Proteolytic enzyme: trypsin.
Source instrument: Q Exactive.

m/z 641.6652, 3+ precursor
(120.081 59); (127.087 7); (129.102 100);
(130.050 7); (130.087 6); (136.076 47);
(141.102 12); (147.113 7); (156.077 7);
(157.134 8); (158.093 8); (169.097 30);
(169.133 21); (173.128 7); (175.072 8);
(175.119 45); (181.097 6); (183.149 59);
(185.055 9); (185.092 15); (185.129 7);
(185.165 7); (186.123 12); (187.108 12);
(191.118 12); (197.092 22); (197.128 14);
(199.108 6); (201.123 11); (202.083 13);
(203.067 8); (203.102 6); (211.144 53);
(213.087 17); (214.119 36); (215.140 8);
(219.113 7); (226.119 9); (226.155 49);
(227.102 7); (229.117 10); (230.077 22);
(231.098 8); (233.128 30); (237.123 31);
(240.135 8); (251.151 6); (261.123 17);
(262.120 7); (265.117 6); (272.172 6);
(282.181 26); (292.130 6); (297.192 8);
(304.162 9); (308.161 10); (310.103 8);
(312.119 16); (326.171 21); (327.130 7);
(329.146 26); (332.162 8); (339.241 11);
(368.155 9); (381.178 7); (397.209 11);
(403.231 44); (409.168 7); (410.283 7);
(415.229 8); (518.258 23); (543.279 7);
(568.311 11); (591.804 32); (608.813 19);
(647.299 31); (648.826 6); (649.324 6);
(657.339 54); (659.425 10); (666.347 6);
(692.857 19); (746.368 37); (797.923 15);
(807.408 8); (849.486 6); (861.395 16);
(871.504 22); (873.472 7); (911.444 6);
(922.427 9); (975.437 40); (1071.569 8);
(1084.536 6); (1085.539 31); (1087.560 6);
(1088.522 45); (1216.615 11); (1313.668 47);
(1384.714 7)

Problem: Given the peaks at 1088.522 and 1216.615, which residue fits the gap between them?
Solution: A gap of 128.093 fits lysine (K), residue mass 128.095.

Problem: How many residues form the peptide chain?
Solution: 17 residues in total.

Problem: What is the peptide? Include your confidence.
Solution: VNDPLAPKLNDVEDVER - near certain

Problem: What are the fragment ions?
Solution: 158.093 y(1)-NH3, 175.119 y(1), 186.123 a(2), 197.092 b(2)-NH3, 214.119 b(2), 282.181 int PLA, 297.192 int APK, 304.162 y(2), 312.119 b(3)-NH3, 326.171 int DPL, 327.130 int NDP, 329.146 b(3), 339.241 int PKL, 397.209 int DPLA, 403.231 y(3), 409.168 b(4)-NH3, 518.258 y(4), 568.311 int PKLND, 608.813 y(10)²⁺, 647.299 y(5), 648.826 y(11)-NH3²⁺, 649.324 y(11)-NH3²⁺ isotope, 657.339 y(11)²⁺, 692.857 y(12)²⁺, 746.368 y(6), 797.923 y(14)²⁺, 861.395 y(7), 975.437 y(8), 1088.522 y(9), 1216.615 y(10), 1313.668 y(11), 1384.714 y(12)

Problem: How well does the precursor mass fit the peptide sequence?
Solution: The calculated m/z comes out at 641.6654, for an error of -0.4 ppm.

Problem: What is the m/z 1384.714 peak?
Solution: It is y(12) at m/z 1384.714: the last 12 residues (APKLNDVEDVER), charge 1+.

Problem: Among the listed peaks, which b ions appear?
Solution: b2 and b3.